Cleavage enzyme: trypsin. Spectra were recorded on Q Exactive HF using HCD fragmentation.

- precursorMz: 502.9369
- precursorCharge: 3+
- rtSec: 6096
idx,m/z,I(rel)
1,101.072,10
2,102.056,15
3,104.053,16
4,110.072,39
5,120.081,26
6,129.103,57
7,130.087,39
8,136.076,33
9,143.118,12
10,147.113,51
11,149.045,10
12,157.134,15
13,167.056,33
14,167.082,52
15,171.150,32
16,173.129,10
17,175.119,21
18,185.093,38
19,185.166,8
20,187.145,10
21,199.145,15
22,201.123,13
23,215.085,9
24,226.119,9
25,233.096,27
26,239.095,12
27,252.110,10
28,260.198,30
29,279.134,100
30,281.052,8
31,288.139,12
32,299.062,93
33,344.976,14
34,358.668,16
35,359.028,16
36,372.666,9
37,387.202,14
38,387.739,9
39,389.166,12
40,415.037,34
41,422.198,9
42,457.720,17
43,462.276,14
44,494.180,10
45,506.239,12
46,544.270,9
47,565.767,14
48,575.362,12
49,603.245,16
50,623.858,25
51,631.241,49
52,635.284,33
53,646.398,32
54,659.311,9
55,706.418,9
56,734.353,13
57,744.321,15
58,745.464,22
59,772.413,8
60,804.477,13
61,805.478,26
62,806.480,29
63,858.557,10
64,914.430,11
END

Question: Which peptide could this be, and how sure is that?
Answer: EMGGHHIVALCVLK
Chance of being right: 0.99

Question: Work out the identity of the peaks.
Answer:
m/z 147.113: y1
m/z 260.198: y2
m/z 462.276: y4
m/z 575.362: y5
m/z 646.398: y6
m/z 745.464: y7
m/z 858.557: y8
m/z 623.858: y12++
m/z 129.103: y1-H2O
m/z 130.087: y1-NH3
m/z 494.180: b5-H2O
m/z 631.241: b6-H2O
m/z 744.321: b7-H2O
m/z 372.666: b7-H2O++
m/z 422.198: b8-H2O++
m/z 914.430: b9-H2O
m/z 457.720: b9-H2O++
m/z 565.767: b11-H2O++
m/z 102.056: a1
m/z 233.096: a2
m/z 252.110: GGH internal
m/z 288.139: ALC internal
m/z 104.053: imm. M
m/z 110.072: imm. H